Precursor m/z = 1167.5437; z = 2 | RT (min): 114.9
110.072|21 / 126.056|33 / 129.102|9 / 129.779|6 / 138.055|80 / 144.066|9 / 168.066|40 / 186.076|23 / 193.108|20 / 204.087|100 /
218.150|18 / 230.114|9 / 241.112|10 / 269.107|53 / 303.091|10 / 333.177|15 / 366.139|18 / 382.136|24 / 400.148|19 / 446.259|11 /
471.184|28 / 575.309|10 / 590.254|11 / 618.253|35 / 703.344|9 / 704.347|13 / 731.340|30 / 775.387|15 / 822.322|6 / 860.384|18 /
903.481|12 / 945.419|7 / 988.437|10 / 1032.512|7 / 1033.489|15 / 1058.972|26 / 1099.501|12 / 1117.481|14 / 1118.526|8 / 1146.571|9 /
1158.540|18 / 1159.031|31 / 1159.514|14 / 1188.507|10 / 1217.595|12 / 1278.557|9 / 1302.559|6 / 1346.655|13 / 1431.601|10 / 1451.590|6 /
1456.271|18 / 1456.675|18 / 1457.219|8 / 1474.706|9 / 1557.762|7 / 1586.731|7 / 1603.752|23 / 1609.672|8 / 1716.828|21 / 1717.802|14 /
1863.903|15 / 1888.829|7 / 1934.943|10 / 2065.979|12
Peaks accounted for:
110.072: immonium H
129.102: y1-H2O
218.150: y2
241.112: a2
269.107: b2
333.177: y3
382.136: b3-H2O
400.148: b3
446.259: y4
471.184: b4
575.309: y5
618.253: b5
703.344: a6
704.347: y6
731.340: b6
775.387: y7
860.384: b7
903.481: y8
988.437: b8
1032.512: y9
1033.489: y18++
1058.972: b18++
1117.481: b9
1146.571: y10
1158.540: prec-H2O++
1159.031: prec-NH3++
1188.507: b10
1217.595: y11
1302.559: b11
1346.655: y12
1431.601: b12
1456.675: y13-H2O
1474.706: y13
1586.731: y14-NH3
1603.752: y14
1716.828: y15
1863.903: y16
1888.829: b16
1934.943: y17
2065.979: y18
Assignment: HMMAFIEQEANEKAEEIDAK
P(correct): 99%
Competing matches: none in contention
Elemental formula: C99H156N26O35S2
Theoretical neutral mass: 2333.0668 Da
Share of listed intensity explained: 58%
Bonds covered: 17 of 19
Measured neutral mass: 2333.073 Da

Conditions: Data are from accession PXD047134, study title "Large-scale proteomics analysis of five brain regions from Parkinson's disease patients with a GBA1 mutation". Source species: Homo sapiens. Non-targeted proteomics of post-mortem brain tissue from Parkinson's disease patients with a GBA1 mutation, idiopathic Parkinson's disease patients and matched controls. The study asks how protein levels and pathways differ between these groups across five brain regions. Sample details: material: brain tissue; clinical group: idiopathic Parkinson's disease. The proteins had been digested by trypsin. The instrument in this experiment was Q Exactive HF; ions were fragmented by HCD.